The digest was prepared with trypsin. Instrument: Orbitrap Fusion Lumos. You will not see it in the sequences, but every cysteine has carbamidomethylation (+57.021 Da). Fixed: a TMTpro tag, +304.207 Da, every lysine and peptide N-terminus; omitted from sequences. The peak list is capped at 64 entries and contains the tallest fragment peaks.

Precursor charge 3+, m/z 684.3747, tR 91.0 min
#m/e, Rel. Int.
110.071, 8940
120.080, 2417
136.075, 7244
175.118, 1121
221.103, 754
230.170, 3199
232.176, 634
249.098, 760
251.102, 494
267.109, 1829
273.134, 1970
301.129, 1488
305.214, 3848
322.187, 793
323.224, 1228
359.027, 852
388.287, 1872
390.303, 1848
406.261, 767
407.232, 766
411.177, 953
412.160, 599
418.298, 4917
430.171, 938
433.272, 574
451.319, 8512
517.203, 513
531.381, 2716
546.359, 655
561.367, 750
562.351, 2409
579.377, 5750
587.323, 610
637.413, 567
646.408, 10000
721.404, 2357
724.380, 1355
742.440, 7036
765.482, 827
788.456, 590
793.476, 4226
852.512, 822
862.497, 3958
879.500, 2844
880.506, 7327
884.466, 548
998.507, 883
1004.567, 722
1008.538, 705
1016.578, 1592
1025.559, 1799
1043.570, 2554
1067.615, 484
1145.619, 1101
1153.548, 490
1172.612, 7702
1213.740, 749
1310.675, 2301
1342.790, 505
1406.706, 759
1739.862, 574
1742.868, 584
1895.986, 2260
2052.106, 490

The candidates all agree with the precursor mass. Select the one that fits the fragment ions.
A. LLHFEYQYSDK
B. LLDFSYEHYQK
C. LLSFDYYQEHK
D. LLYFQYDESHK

Candidate B: LLDFSYEHYQK. Matching the b and y ions to the spectrum gives 3 for A, 12 for B, 7 for C and 3 for D.

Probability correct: 0.99
Labelled peaks: {"451.319": "y1", "579.377": "y2", "742.440": "y3", "879.500": "y4", "1008.538": "y5", "418.298": "b1", "531.381": "b2", "646.408": "b3", "793.476": "b4", "880.506": "b5", "1043.570": "b6", "1172.612": "b7", "561.367": "y2-H2O", "562.351": "y2-NH3", "862.497": "b5-H2O", "1025.559": "b6-H2O", "390.303": "a1", "765.482": "a4", "852.512": "a5", "249.098": "internal EH-H2O", "251.102": "internal SY", "267.109": "internal EH", "273.134": "internal HY-CO", "301.129": "internal HY", "412.160": "internal YEH-H2O", "430.171": "internal YEH", "517.203": "internal SYEH", "110.071": "immonium H", "120.080": "immonium F", "136.075": "immonium Y", "305.214": "cleaved tag"}